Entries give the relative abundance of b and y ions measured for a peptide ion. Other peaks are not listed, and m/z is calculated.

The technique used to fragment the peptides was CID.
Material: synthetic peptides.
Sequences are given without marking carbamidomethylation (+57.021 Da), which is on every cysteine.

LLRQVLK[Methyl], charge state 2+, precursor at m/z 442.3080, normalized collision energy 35
mass_to_charge:161.128; I:36; id:y1
mass_to_charge:227.175; I:10; id:b2
mass_to_charge:256.171; I:2; id:b4^2
mass_to_charge:274.213; I:13; id:y2
mass_to_charge:305.705; I:2; id:b5^2
mass_to_charge:329.224; I:12; id:y5^2
mass_to_charge:373.281; I:6; id:y3
mass_to_charge:383.277; I:8; id:b3
mass_to_charge:385.766; I:18; id:y6^2
mass_to_charge:501.340; I:14; id:y4
mass_to_charge:511.335; I:5; id:b4
mass_to_charge:610.404; I:31; id:b5
mass_to_charge:657.441; I:15; id:y5
mass_to_charge:723.488; I:100; id:b6
mass_to_charge:770.525; I:4; id:y6

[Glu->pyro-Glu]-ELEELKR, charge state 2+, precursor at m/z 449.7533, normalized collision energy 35
mass_to_charge:175.119; I:38; id:y1
mass_to_charge:225.123; I:22; id:b2
mass_to_charge:273.174; I:8; id:y4^2
mass_to_charge:303.214; I:57; id:y2
mass_to_charge:337.695; I:14; id:y5^2
mass_to_charge:354.166; I:30; id:b3
mass_to_charge:394.237; I:4; id:y6^2
mass_to_charge:416.298; I:100; id:y3
mass_to_charge:483.209; I:33; id:b4
mass_to_charge:545.341; I:55; id:y4
mass_to_charge:596.293; I:3; id:b5
mass_to_charge:674.383; I:16; id:y5

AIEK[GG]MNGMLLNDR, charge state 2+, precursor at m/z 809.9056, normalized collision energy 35
mass_to_charge:290.146; I:11; id:y2
mass_to_charge:314.171; I:4; id:b3
mass_to_charge:404.189; I:56; id:y3
mass_to_charge:495.231; I:4; id:b8^2
mass_to_charge:517.273; I:92; id:y4
mass_to_charge:532.255; I:2; id:y9^2
mass_to_charge:556.309; I:26; id:b4
mass_to_charge:608.315; I:2; id:b10^2
mass_to_charge:630.357; I:83; id:y5
mass_to_charge:653.324; I:61; id:y10^2
mass_to_charge:687.349; I:43; id:b5
mass_to_charge:717.845; I:67; id:y11^2
mass_to_charge:722.850; I:3; id:b12^2
mass_to_charge:761.397; I:26; id:y6
mass_to_charge:774.387; I:14; id:y12^2
mass_to_charge:801.392; I:100; id:b6
mass_to_charge:818.419; I:65; id:y7
mass_to_charge:858.414; I:7; id:b7
mass_to_charge:932.462; I:99; id:y8
mass_to_charge:989.454; I:30; id:b8
mass_to_charge:1063.502; I:88; id:y9
mass_to_charge:1102.538; I:37; id:b9
mass_to_charge:1215.622; I:37; id:b10
mass_to_charge:1305.640; I:10; id:y10
mass_to_charge:1329.665; I:12; id:b11
mass_to_charge:1434.683; I:7; id:y11
mass_to_charge:1444.692; I:12; id:b12

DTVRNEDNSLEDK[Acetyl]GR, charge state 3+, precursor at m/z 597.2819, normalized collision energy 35
mass_to_charge:217.082; I:2; id:b2
mass_to_charge:232.140; I:11; id:y2
mass_to_charge:259.140; I:1; id:y4^2
mass_to_charge:316.150; I:2; id:b3
mass_to_charge:323.661; I:5; id:y5^2
mass_to_charge:358.172; I:1; id:b6^2
mass_to_charge:380.203; I:12; id:y6^2
mass_to_charge:402.246; I:9; id:y3
mass_to_charge:415.686; I:3; id:b7^2
mass_to_charge:423.719; I:7; id:y7^2
mass_to_charge:472.251; I:24; id:b4
mass_to_charge:472.707; I:8; id:b8^2
mass_to_charge:480.741; I:7; id:y8^2
mass_to_charge:516.223; I:38; id:b9^2
mass_to_charge:517.273; I:50; id:y4
mass_to_charge:538.254; I:5; id:y9^2
mass_to_charge:572.765; I:49; id:b10^2
mass_to_charge:586.294; I:26; id:b5
mass_to_charge:637.286; I:26; id:b11^2
mass_to_charge:646.315; I:100; id:y5
mass_to_charge:659.797; I:6; id:y11^2
mass_to_charge:694.800; I:8; id:b12^2
mass_to_charge:715.337; I:4; id:b6
mass_to_charge:737.848; I:5; id:y12^2
mass_to_charge:759.400; I:19; id:y6
mass_to_charge:779.853; I:21; id:b13^2
mass_to_charge:787.382; I:8; id:y13^2
mass_to_charge:808.363; I:5; id:b14^2
mass_to_charge:830.364; I:12; id:b7
mass_to_charge:837.906; I:6; id:y14^2
mass_to_charge:846.432; I:4; id:y7
mass_to_charge:944.407; I:9; id:b8
mass_to_charge:960.474; I:2; id:y8
mass_to_charge:1031.439; I:11; id:b9
mass_to_charge:1144.523; I:4; id:b10

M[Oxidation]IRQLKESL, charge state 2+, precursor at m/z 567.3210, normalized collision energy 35
mass_to_charge:219.134; I:8; id:y2
mass_to_charge:329.689; I:12; id:b5^2
mass_to_charge:348.177; I:6; id:y3
mass_to_charge:393.736; I:12; id:b6^2
mass_to_charge:417.228; I:18; id:b3
mass_to_charge:437.261; I:6; id:y7^2
mass_to_charge:458.258; I:100; id:b7^2
mass_to_charge:476.271; I:18; id:y4
mass_to_charge:493.803; I:4; id:y8^2
mass_to_charge:501.774; I:67; id:b8^2
mass_to_charge:545.286; I:12; id:b4
mass_to_charge:589.356; I:2; id:y5
mass_to_charge:658.370; I:61; id:b5
mass_to_charge:717.414; I:2; id:y6
mass_to_charge:786.465; I:67; id:b6
mass_to_charge:873.515; I:6; id:y7
mass_to_charge:915.508; I:12; id:b7

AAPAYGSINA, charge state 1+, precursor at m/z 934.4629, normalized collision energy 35
mass_to_charge:461.235; I:2; id:y5
mass_to_charge:474.235; I:5; id:b5
mass_to_charge:531.256; I:5; id:b6
mass_to_charge:618.288; I:9; id:b7
mass_to_charge:624.299; I:16; id:y6
mass_to_charge:695.336; I:5; id:y7
mass_to_charge:731.372; I:42; id:b8
mass_to_charge:792.389; I:100; id:y8
mass_to_charge:845.415; I:19; id:b9
mass_to_charge:863.426; I:2; id:y9

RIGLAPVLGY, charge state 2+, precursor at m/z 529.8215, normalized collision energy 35
mass_to_charge:182.081; I:26; id:y1
mass_to_charge:239.103; I:53; id:y2
mass_to_charge:304.698; I:2; id:b6^2
mass_to_charge:352.187; I:37; id:y3
mass_to_charge:354.232; I:3; id:b7^2
mass_to_charge:410.774; I:24; id:b8^2
mass_to_charge:439.285; I:93; id:b9^2
mass_to_charge:511.335; I:53; id:b5
mass_to_charge:548.308; I:47; id:y5
mass_to_charge:608.388; I:1; id:b6
mass_to_charge:619.345; I:12; id:y6
mass_to_charge:707.456; I:71; id:b7
mass_to_charge:789.451; I:1; id:y8
mass_to_charge:820.540; I:100; id:b8
mass_to_charge:877.562; I:46; id:b9

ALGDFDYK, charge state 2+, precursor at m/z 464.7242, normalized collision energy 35
mass_to_charge:185.128; I:19; id:b2
mass_to_charge:242.150; I:1; id:b3
mass_to_charge:310.176; I:9; id:y2
mass_to_charge:357.177; I:3; id:b4
mass_to_charge:429.206; I:5; id:y7^2
mass_to_charge:572.271; I:4; id:y4
mass_to_charge:619.272; I:8; id:b6
mass_to_charge:687.298; I:3; id:y5
mass_to_charge:744.320; I:100; id:y6
mass_to_charge:857.404; I:1; id:y7

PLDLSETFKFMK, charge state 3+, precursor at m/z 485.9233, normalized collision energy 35
mass_to_charge:147.113; I:2; id:y1
mass_to_charge:211.144; I:7; id:b2
mass_to_charge:278.153; I:1; id:y2
mass_to_charge:326.171; I:6; id:b3
mass_to_charge:350.696; I:3; id:y5^2
mass_to_charge:401.220; I:12; id:y6^2
mass_to_charge:425.222; I:5; id:y3
mass_to_charge:439.255; I:3; id:b4
mass_to_charge:465.741; I:2; id:y7^2
mass_to_charge:509.257; I:9; id:y8^2
mass_to_charge:526.287; I:2; id:b5
mass_to_charge:553.317; I:4; id:y4
mass_to_charge:565.799; I:9; id:y9^2
mass_to_charge:589.808; I:3; id:b10^2
mass_to_charge:623.313; I:100; id:y10^2
mass_to_charge:655.330; I:7; id:b6
mass_to_charge:679.855; I:46; id:y11^2
mass_to_charge:700.385; I:5; id:y5
mass_to_charge:801.433; I:4; id:y6
mass_to_charge:930.475; I:1; id:y7
mass_to_charge:1017.507; I:3; id:y8